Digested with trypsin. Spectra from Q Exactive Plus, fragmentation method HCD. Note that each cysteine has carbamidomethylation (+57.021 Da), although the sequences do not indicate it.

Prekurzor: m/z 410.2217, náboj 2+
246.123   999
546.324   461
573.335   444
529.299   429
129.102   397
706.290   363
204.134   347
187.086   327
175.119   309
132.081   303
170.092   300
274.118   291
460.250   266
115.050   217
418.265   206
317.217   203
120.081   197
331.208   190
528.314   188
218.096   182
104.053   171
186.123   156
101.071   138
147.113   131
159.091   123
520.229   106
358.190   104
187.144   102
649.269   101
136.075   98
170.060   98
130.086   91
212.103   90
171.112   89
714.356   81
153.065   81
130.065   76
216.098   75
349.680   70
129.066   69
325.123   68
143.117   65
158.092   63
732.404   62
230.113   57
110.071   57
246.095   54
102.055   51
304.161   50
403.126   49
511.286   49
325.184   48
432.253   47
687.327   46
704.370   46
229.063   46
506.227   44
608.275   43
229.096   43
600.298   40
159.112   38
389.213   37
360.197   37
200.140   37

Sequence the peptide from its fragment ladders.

Given a precursor m/z of 410.2217 and a charge of 2+, the neutral mass equals 818.429 Da.

y ladder, read from the C-terminal end, beginning with water plus a proton (19.018):
y1 147.113: +128.095 = K
y2 204.134: +57.021 = G
y3 317.217: +113.083 = L/I
y4 418.265: +101.048 = T
y5 546.324: +128.059 = Q
y6 732.404: +186.080 = W
What is left from the last y ion to MH+: 87.03 = S

So the match is SWQTLGK, and its mass works out to 818.429 Da. The masses do not tell L from I, so that choice is not read from the ladders.

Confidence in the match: 0.99
Ion assignments: 246.123 is a2 | 546.324 is y5 | 529.299 is y5-NH3 | 129.102 is y1-H2O | 204.134 is y2 | 274.118 is b2 | 418.265 is y4 | 317.217 is y3 | 528.314 is y5-H2O | 186.123 is y2-H2O | 101.071 is imm(Q) | 147.113 is y1 | 159.091 is imm(W) | 358.190 is y6-NH3++ | 130.086 is y1-NH3 | 732.404 is y6